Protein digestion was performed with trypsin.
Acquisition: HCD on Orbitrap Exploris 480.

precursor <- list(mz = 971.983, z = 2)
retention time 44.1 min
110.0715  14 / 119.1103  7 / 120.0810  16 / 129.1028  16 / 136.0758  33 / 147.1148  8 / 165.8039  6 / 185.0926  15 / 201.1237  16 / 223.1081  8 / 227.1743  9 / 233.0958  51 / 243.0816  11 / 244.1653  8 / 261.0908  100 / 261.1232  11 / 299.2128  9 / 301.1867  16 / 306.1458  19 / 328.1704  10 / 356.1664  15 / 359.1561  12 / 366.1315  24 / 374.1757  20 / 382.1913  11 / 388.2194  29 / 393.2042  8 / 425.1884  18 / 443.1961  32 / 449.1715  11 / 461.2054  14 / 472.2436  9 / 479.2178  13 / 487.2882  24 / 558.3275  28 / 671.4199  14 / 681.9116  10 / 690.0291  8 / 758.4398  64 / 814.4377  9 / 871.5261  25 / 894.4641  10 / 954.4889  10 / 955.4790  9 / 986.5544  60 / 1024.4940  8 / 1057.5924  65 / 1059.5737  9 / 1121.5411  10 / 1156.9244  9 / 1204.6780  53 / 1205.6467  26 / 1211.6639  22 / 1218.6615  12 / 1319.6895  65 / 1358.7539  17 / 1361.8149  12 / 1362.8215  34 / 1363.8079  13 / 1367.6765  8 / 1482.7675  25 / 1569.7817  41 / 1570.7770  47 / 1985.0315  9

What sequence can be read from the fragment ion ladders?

The precursor at m/z 971.983, charge 2+, has a neutral mass of 1941.951 Da.

y series, read from the C-terminus, beginning at water plus a proton (19.018):
y1 147.1148: +128.0970 = K
y2 244.1653: +97.0505 = P
y3 301.1867: +57.0214 = G
y4 388.2194: +87.0327 = S
y5 487.2882: +99.0688 = V
y6 558.3275: +71.0393 = A
y7 671.4199: +113.0924 = L/I
y8 758.4398: +87.0199 = S
y9 871.5261: +113.0863 = L/I
y10 986.5544: +115.0283 = D
y11 1057.5924: +71.0380 = A
y12 1204.6780: +147.0856 = F
y13 1319.6895: +115.0115 = D
y14 1482.7675: +163.0780 = Y
y15 1569.7817: +87.0142 = S
What is left from the last y ion to MH+: 373.18 = a stretch that the mass alone does not identify

b series | from N-terminus | start H+ (1.007):
b2 261.0908: +260.0835 = possibly E + M
b3 374.1757: +113.0849 = L/I
b4 461.2054: +87.0297 = S

Reading, N- to C-terminus: [260.0835]LSYDFADLSLAVSGPK (unresolved stretches are given as masses). L is written for L/I.

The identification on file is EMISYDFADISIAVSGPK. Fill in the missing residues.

The gap of 260.0835 is EM, calculated 260.083.
Total: 1941.939 Da calculated, 1941.951 Da from the precursor.

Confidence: near certain, 99%
Peak labels:
| m/z | ion |
|---|---|
| 261.09 | b2 |
| 1319.69 | y13 |
| 1057.59 | y11 |
| 758.44 | y8 |
| 986.55 | y10 |
| 1204.68 | y12 |
| 233.10 | a2 |
| 1570.78 | y15 M+1 |
| 1569.78 | y15 |
| 136.08 | imm Y |
| 443.20 | b4-H2O |
| 388.22 | y4 |
| 558.33 | y6 |
| 1482.77 | y14 |
| 871.53 | y9 |
| 366.13 | internal-SYD |
| 487.29 | y5 |
| 374.18 | b3 |
| 120.08 | imm F |
| 201.12 | internal-IS |
| 301.19 | y3 |
| 129.10 | y1-H2O |
| 356.17 | b3-H2O |
| 671.42 | y7 |
| 461.21 | b4 |
| 479.22 | internal-ISYD |
| 243.08 | b2-H2O |
| 147.11 | y1 |
| 244.17 | y2 |